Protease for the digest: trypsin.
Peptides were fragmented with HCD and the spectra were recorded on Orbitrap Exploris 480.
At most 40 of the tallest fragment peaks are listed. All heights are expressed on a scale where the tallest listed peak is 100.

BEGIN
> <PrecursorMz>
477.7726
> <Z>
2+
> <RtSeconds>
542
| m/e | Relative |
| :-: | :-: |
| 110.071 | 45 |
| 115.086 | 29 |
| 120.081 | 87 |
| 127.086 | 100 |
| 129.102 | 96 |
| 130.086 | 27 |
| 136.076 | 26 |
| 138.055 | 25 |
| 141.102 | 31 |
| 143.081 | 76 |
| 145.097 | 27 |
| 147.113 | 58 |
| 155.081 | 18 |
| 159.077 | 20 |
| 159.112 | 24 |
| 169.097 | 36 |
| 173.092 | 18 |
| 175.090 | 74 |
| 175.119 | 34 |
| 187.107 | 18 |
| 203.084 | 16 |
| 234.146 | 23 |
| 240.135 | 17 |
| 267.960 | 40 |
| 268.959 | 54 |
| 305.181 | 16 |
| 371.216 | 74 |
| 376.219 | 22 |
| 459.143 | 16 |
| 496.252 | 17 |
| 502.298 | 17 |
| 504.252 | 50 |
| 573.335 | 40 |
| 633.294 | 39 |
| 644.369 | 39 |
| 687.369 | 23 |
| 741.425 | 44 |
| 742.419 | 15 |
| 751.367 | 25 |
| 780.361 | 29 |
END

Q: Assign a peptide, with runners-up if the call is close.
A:
1. AAAPAAGAGAVK 99%

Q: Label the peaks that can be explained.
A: [(115.086, "a2"), (129.102, "y1-H2O"), (130.086, "y1-NH3"), (143.081, "b2"), (147.113, "y1"), (240.135, "AAP internal"), (371.216, "y9++"), (502.298, "y6"), (573.335, "y7"), (644.369, "y8"), (741.425, "y9")]

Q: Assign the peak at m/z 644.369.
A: The annotation at m/z 644.369 is y8, which stands for the last 8 residues (AAGAGAVK), charge 1+.

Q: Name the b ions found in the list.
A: b2.

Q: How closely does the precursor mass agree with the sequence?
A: Calculated m/z: 477.7720; error: +1.3 ppm.